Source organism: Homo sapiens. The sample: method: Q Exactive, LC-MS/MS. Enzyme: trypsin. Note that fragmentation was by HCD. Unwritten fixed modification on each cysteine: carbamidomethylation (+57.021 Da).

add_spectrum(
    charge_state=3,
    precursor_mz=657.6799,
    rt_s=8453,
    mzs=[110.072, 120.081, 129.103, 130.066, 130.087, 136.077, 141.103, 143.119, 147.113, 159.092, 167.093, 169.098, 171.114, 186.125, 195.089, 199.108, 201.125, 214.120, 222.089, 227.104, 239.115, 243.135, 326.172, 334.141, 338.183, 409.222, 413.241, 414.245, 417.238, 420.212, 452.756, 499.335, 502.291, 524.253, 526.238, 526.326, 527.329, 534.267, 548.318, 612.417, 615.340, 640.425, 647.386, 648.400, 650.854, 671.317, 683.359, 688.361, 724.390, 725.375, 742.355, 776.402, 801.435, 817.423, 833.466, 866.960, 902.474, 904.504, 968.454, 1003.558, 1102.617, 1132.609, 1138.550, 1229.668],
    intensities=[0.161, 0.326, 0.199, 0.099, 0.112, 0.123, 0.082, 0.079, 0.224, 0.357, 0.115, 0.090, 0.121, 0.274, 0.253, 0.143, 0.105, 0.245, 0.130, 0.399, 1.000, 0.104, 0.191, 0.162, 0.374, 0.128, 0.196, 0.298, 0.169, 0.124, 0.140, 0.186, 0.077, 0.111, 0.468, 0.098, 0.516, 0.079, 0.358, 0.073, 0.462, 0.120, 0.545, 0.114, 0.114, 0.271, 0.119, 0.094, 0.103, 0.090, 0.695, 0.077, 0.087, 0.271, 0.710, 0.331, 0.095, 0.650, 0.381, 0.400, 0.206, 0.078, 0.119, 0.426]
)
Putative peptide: THVADFAPEVAWVTRSGK
Reliability: 99%
Modified residues: none | Precursor mass error: +8.5 ppm | Intensity explained: 71% | From protein: Bifunctional glutamate/proline--tRNA ligase (EPRS1, P07814) | Protein positions: 1092-1109 | Taxon: Homo sapiens | Order not fixed by the main ion series: T1-H2, T14-G17
Fragment matches:
  147.113 y1
  548.318 y5
  647.386 y6
  833.466 y7
  417.238 y7²⁺
  904.504 y8
  452.756 y8²⁺
  502.291 y9²⁺
  1132.609 y10
  1229.668 y11
  615.340 y11²⁺
  650.854 y12²⁺
  724.390 y13²⁺
  817.423 y15²⁺
  866.960 y16²⁺
  239.115 b2
  338.183 b3
  409.222 b4
  524.253 b5
  671.317 b6
  742.355 b7
  420.212 b8²⁺
  968.454 b9
  534.267 b10²⁺
  1138.550 b11
  129.103 y1-H2O
  130.087 y1-NH3
  186.125 y2-H2O
  141.103 int. AP-CO
  143.119 int. VA-CO
  169.098 int. AP
  171.114 int. VA
  199.108 int. PE-CO
  201.125 int. VT
  227.104 int. PE
  326.172 int. PEV
  334.141 int. ADF
  110.072 imm. H
  120.081 imm. F
  159.092 imm. W